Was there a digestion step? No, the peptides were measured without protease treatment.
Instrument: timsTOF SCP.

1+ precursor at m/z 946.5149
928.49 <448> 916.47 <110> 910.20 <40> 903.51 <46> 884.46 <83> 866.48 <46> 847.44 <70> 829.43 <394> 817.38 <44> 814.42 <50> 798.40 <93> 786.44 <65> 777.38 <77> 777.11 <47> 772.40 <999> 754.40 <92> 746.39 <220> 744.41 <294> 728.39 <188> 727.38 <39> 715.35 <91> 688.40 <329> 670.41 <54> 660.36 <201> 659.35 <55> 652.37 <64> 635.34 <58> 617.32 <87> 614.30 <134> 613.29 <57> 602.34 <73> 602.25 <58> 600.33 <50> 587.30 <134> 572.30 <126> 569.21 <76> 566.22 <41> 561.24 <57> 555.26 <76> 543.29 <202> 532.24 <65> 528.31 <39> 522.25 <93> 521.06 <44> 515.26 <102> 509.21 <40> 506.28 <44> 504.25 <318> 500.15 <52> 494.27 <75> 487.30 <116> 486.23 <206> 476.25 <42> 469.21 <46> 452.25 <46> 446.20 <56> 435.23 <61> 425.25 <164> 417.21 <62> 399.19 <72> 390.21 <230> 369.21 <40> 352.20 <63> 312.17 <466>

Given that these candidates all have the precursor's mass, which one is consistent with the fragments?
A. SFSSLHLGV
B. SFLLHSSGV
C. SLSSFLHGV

C
Series b and y, matched ions: 4 for A, 3 for B and 9 for C.

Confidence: 0.99
Peak assignments:
- 312.17: y(3)+
- 425.25: y(4)+
- 435.23: int. LSSF
- 494.27: a(5)+
- 504.25: b(5)-H2O+
- 522.25: b(5)+
- 572.30: y(5)+
- 617.32: b(6)-H2O+
- 635.34: b(6)+
- 659.35: y(6)+
- 728.39: y(7)-H2O+
- 744.41: a(7)+
- 746.39: y(7)+
- 754.40: b(7)-H2O+
- 772.40: b(7)+
- 829.43: b(8)+
- 928.49: parent-H2O+